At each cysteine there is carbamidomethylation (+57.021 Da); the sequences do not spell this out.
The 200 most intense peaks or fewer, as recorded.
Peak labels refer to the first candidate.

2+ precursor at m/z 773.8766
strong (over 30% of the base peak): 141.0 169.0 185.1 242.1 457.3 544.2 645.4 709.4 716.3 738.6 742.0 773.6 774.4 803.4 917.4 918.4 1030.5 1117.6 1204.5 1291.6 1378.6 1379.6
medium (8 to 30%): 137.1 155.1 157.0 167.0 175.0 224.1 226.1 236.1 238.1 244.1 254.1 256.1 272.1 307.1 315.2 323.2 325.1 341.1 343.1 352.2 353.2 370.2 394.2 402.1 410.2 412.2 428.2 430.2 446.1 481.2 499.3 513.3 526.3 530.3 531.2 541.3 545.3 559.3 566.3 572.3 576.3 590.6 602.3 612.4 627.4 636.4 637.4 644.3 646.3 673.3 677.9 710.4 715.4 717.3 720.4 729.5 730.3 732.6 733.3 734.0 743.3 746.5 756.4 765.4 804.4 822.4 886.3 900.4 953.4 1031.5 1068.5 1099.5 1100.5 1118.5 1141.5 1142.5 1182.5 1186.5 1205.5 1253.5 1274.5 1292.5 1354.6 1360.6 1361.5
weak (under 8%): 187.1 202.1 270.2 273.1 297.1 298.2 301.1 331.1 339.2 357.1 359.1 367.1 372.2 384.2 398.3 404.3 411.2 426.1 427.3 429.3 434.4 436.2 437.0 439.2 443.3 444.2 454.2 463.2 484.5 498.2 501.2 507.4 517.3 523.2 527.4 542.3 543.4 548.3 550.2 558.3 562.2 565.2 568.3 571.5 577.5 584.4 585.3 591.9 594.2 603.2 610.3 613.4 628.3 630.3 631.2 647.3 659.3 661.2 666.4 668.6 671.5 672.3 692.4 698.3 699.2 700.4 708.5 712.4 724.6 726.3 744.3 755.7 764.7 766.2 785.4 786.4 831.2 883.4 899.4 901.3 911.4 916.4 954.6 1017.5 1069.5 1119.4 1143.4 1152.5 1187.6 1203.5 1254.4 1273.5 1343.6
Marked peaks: 137.1 y1-H2O, 141.0 a2, 155.1 y1, 169.0 b2, 224.1 y2-H2O, 238.1 b3-H2O, 242.1 y2, 256.1 b3, 315.2 a4, 325.1 b4-H2O, 343.1 b4, 352.2 y3-H2O, 353.2 y3-NH3, 370.2 y3, 402.1 a5 or y8²⁺, 412.2 b5-H2O, 430.2 b5, 439.2 y4-H2O, 457.3 y4, 517.3 b6, 544.2 y5, 545.3 y5+i, 559.3 y11²⁺, 602.3 a7, 630.3 b7, 645.4 y6, 646.3 y6+i, 698.3 y7-H2O, 716.3 y7, 717.3 y7+i, 726.3 b8-H2O, 738.6 y15²⁺, 785.4 y8-H2O, 803.4 y8, 804.4 y8+i, 831.2 b9, 899.4 y9-H2O, 900.4 y9-NH3, 901.3 y9-NH3+i, 917.4 y9, 918.4 y9+i, 1030.5 y10, 1031.5 y10+i, 1099.5 y11-H2O, 1100.5 y11-NH3, 1117.6 y11, 1118.5 y11+i, 1186.5 y12-H2O, 1204.5 y12, 1205.5 y12+i, 1274.5 y13-NH3, 1291.6 y13, 1292.5 y13+i, 1360.6 y14-H2O, 1361.5 y14-NH3, 1378.6 y14, 1379.6 y14+i
Putative peptide: APSSSSLNSATSSQSK(+8.01) (very high)
Error: +1.6 ppm
Protein match: DnaJ homolog subfamily C member 21 (DNAJC21, Q5F1R6)
Location: 509-524
Species: Homo sapiens
Neutral mass: 1545.739 Da

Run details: Taxon: Homo sapiens. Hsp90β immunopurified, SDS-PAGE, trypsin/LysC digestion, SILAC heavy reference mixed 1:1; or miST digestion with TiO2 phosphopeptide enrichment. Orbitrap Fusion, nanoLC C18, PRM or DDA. Instrument | Orbitrap Fusion. Fragment tolerance: 0.5 m/z.